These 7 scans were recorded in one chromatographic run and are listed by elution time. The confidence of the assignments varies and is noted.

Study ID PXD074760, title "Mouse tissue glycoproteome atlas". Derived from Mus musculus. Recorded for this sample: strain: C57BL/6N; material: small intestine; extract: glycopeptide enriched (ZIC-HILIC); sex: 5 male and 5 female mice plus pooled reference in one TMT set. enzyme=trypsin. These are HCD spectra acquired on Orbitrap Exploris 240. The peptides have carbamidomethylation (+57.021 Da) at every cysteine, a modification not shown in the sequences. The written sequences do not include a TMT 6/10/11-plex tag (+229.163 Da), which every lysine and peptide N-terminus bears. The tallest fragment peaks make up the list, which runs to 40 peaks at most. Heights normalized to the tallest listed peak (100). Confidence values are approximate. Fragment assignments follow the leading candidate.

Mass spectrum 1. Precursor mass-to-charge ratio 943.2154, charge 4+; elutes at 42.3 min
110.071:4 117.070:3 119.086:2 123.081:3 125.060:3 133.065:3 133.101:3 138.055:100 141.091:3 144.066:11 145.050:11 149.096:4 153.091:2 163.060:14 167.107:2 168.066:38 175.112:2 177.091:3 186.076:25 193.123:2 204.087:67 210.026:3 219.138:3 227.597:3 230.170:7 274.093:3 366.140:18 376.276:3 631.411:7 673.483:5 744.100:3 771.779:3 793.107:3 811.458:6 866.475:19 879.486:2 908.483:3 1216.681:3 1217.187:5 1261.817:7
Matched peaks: nothing assigned
Best candidate: not identified

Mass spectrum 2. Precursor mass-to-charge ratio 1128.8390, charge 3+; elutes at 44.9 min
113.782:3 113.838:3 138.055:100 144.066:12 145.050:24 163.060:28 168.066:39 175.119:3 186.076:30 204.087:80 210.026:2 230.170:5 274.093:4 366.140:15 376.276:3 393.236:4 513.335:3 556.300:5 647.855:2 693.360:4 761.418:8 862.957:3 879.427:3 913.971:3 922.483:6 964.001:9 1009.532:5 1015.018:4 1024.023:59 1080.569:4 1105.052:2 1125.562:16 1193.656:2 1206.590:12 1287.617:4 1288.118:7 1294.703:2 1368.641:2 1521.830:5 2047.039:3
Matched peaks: 175.119: y(1) | 393.236: b(1) | 556.300: b(2) | 693.360: b(3) | 879.427: b(5) | 138.055: HexNAc fragment oxonium | 144.066: HexNAc fragment oxonium | 168.066: HexNAc-2H2O oxonium | 186.076: HexNAc-H2O oxonium | 204.087: HexNAc oxonium | 366.140: HexHexNAc oxonium | 922.483: Y0 2+ | 1024.023: Y1 2+ | 1125.562: Y2 2+ | 1206.590: Y3 2+ | 1287.617: Y4 2+ | 1368.641: Y5 2+ | 2047.039: Y1 | 230.170: intact tag | 1288.118: Y4 2+ isotope
Best candidate: YYHGELSYLNVTR plus an N-glycan near 1541 Da; its composition is open
Posterior probability: 90%

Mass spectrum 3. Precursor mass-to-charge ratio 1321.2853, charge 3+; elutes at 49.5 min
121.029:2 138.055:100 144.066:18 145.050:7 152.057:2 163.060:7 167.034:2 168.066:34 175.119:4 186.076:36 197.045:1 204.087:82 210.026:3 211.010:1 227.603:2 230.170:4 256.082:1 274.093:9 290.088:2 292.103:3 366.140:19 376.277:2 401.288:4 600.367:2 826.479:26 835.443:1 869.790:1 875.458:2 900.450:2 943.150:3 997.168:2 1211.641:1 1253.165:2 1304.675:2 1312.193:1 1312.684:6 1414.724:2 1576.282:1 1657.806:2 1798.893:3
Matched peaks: 175.119: y(1) | 401.288: y(3) | 826.479: y(7) | 1312.684: y(12) | 138.055: HexNAc fragment oxonium | 144.066: HexNAc fragment oxonium | 168.066: HexNAc-2H2O oxonium | 186.076: HexNAc-H2O oxonium | 204.087: HexNAc oxonium | 366.140: HexHexNAc oxonium | 875.458: Y1 3+ | 943.150: Y2 3+ | 997.168: Y3 3+ | 1576.282: Y4 2+ | 230.170: intact tag
Best candidate: AYVFERNQSVGDPNVDLIR, glycosylated (about 1541 Da of glycan, composition uncertain)
Posterior probability: 90%

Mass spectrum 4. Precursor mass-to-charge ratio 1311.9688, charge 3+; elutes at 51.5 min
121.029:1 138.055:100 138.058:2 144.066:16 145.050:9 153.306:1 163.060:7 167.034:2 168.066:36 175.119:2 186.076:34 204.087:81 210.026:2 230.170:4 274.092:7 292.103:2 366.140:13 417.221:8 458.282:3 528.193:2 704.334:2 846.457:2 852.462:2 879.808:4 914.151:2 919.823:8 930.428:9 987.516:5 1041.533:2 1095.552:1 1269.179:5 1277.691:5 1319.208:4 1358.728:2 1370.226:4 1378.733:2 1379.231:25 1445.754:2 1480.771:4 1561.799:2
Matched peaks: 175.119: y(1) | 417.221: y(3) | 704.334: y(6) | 930.428: y(8) | 1358.728: y(10) | 1445.754: y(11) | 138.055: HexNAc fragment oxonium | 144.066: HexNAc fragment oxonium | 168.066: HexNAc-2H2O oxonium | 186.076: HexNAc-H2O oxonium | 204.087: HexNAc oxonium | 366.140: HexHexNAc oxonium | 528.193: Hex2HexNAc oxonium | 919.823: Y1 3+ | 987.516: Y2 3+ | 1041.533: Y3 3+ | 1095.552: Y4 3+ | 1277.691: Y0 2+ | 1379.231: Y1 2+ | 1480.771: Y2 2+ | 1561.799: Y3 2+ | 230.170: intact tag
Best candidate: LGNFTLAYSAKPETADNQR with an N-glycan of about 1379 Da, composition not settled, taking the precursor as the M+1 isotope peak
Posterior probability: 90%

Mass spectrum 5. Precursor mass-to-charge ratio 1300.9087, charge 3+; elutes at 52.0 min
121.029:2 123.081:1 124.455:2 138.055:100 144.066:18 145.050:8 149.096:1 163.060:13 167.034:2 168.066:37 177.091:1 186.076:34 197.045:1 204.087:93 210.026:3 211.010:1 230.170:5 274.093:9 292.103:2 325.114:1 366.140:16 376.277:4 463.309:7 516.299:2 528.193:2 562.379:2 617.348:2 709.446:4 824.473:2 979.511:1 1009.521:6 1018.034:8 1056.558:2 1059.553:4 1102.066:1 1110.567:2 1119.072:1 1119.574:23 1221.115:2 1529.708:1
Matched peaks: 376.277: y(1) | 463.309: y(2) | 562.379: y(3) | 709.446: y(4) | 824.473: y(5) | 1056.558: y(7) | 516.299: b(3) | 617.348: b(4) | 979.511: b(7) | 138.055: HexNAc fragment oxonium | 144.066: HexNAc fragment oxonium | 168.066: HexNAc-2H2O oxonium | 186.076: HexNAc-H2O oxonium | 204.087: HexNAc oxonium | 366.140: HexHexNAc oxonium | 528.193: Hex2HexNAc oxonium | 1018.034: Y0 2+ | 1119.574: Y1 2+ | 1221.115: Y2 2+ | 230.170: intact tag
Best candidate: GTQTTNFTMDFVSK plus an N-glycan near 1865 Da; its composition is open, taking the precursor as the M+1 isotope peak
Posterior probability: 90%

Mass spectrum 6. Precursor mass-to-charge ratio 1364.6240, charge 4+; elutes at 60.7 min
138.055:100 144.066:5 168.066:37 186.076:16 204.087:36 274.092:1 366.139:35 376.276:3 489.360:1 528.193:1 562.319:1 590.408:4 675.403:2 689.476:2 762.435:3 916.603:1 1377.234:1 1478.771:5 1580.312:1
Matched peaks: 376.276: y(1) | 489.360: y(2) | 590.408: y(3) | 689.476: y(4) | 916.603: y(6) | 562.319: b(3) | 675.403: b(4) | 762.435: b(5) | 138.055: HexNAc fragment oxonium | 144.066: HexNAc fragment oxonium | 168.066: HexNAc-2H2O oxonium | 186.076: HexNAc-H2O oxonium | 204.087: HexNAc oxonium | 366.139: HexHexNAc oxonium | 528.193: Hex2HexNAc oxonium | 1377.234: Y0 2+ | 1478.771: Y1 2+ | 1580.312: Y2 2+
Best candidate: AFNISPNDTSSGSCGINLVTLK carrying about 2702 Da of N-glycan of unsettled composition
Posterior probability: 90%

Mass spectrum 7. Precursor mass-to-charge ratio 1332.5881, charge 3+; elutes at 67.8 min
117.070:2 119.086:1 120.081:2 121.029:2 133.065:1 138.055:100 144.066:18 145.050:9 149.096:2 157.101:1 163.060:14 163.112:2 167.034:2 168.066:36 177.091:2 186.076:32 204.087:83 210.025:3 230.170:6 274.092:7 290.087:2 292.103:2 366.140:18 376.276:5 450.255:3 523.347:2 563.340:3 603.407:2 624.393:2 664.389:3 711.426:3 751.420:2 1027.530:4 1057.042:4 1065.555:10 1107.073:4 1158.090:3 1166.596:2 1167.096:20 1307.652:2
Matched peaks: 376.276: y(1) | 523.347: y(2) | 624.393: y(3) | 711.426: y(4) | 450.255: b(2) | 563.340: b(3) | 664.389: b(4) | 751.420: b(5) | 1027.530: b(7) | 138.055: HexNAc fragment oxonium | 144.066: HexNAc fragment oxonium | 168.066: HexNAc-2H2O oxonium | 186.076: HexNAc-H2O oxonium | 204.087: HexNAc oxonium | 366.140: HexHexNAc oxonium | 1065.555: Y0 2+ | 1167.096: Y1 2+ | 120.081: imm F | 230.170: intact tag
Best candidate: GYLTSFEMFNSTFK plus an N-glycan near 1865 Da; its composition is open, taking the precursor as the M+1 isotope peak
Posterior probability: 90%